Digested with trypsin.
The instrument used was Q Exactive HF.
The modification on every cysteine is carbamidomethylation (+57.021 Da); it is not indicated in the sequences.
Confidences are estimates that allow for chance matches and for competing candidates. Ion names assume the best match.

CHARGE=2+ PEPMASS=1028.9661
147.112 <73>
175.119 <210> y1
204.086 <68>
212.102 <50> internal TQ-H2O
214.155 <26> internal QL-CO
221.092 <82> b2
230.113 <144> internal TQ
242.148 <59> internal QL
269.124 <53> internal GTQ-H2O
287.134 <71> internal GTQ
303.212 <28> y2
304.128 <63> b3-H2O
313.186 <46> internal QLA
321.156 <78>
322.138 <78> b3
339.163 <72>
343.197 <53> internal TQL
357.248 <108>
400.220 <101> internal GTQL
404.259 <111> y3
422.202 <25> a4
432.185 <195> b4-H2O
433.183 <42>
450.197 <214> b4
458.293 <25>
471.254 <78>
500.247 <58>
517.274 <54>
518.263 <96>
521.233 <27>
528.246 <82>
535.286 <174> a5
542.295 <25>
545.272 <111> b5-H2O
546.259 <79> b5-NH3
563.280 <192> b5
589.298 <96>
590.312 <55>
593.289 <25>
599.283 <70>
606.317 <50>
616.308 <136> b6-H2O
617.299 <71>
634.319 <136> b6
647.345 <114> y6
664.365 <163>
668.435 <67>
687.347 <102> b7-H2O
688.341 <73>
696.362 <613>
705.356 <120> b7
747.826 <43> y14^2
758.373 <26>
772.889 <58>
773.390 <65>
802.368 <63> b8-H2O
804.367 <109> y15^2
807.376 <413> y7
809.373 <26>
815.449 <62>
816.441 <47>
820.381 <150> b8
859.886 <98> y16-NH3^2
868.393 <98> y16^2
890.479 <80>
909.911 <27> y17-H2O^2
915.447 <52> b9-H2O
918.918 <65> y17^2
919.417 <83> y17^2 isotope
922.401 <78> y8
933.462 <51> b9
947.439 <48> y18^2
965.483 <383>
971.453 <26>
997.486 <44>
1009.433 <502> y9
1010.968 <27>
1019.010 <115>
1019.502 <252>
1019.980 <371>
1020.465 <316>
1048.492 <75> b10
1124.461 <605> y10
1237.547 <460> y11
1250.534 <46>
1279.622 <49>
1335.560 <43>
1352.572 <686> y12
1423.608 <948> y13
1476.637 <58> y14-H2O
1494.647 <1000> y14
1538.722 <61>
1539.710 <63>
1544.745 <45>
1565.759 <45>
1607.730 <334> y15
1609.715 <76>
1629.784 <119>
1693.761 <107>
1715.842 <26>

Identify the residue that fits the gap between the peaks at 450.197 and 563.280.
Taking the difference yields 113.083, in agreement with leucine or isoleucine (L/I), residue mass 113.084.

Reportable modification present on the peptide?
No, nothing to report.

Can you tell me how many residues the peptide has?
Length: 19 residues.

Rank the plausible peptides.
YGTQLAADIDSDCGGETKR [99%]

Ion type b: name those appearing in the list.
b2, b3, b4, b5, b6, b7, b8, b9 and b10.

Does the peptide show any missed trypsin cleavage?
1, after K18.

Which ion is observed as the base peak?
The ion y14 gives the peak at m/z 1494.647; it corresponds to the last 14 residues (AADIDSDCGGETKR), charge 1+.